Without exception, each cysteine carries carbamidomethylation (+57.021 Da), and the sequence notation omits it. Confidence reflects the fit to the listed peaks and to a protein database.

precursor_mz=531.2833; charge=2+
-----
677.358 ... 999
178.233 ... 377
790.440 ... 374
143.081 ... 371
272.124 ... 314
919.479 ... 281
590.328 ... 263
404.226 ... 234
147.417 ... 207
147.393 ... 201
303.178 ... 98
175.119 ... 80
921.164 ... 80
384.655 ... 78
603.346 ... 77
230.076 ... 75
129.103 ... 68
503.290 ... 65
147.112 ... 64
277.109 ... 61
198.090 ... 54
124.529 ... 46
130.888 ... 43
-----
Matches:
- AAELSSVTQR, firm, 99%
Calculated mass: 1060.5513 Da
Backbone bonds with an ion: 8 of 9
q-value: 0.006
Observed mass: 1060.552 Da
Specificity: one end was not made by the enzyme
Stretches of unproven order: none
Matched peaks: 143.08 [b2+], 175.12 [y1+], 272.12 [b3+], 303.18 [y2+], 404.23 [y3+], 503.29 [y4+], 590.33 [y5+], 677.36 [y6+], 790.44 [y7+], 919.48 [y8+]

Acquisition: Species listed for the study: Spodoptera frugiperda and Trichoplusia ni. Experimental condition: strain: High Five; material: cells; extract: tryptic peptides, high pH reversed-phase prefractionated; method: MaxQuant Andromeda peak list, HCD FTMS. The sample was digested using trypsin. Fragments with a clear isotope pattern were recalculated as singly charged ions.